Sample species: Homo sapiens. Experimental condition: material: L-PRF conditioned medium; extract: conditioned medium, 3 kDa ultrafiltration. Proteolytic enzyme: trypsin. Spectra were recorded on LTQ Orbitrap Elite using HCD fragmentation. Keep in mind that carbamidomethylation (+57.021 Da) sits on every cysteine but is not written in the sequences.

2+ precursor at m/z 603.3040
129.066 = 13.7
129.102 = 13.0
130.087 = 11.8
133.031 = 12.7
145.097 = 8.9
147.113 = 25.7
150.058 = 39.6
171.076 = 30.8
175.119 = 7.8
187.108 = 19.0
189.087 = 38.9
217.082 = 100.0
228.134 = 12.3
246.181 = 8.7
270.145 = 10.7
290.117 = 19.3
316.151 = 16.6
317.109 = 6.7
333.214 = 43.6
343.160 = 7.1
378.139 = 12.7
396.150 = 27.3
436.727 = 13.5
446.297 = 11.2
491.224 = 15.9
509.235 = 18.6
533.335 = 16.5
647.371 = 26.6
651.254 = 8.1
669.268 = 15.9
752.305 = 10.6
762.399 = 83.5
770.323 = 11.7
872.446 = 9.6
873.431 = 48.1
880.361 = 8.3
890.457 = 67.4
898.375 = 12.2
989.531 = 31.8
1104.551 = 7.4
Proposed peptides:
* TDVQDNSISVK (high, 99%)
Modified residues: none
Elemental formula: C49H84N14O21
Calculated monoisotopic mass: 1204.5935 Da
Precursor error: -0.1 ppm
Intensity explained: 67%
Bonds covered: 9 of 10
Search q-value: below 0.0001
From protein: Fibronectin (FN1, P02751)
Protein's organism: Homo sapiens
Measured neutral mass: 1204.593 Da
Termini: one end was not made by the enzyme
Interpreted peaks: 129.102 = y1-18, 130.087 = y1-17, 147.113 = y1, 187.108 = int. SV, 189.087 = a2, 217.082 = b2, 228.134 = int. VQ, 246.181 = y2, 316.151 = b3, 317.109 = int. DNS, 333.214 = y3, 343.160 = int. DVQ, 436.727 = y8-18^2, 446.297 = y4, 647.371 = y6, 762.399 = y7, 872.446 = y8-18, 873.431 = y8-17, 890.457 = y8, 989.531 = y9, 1104.551 = y10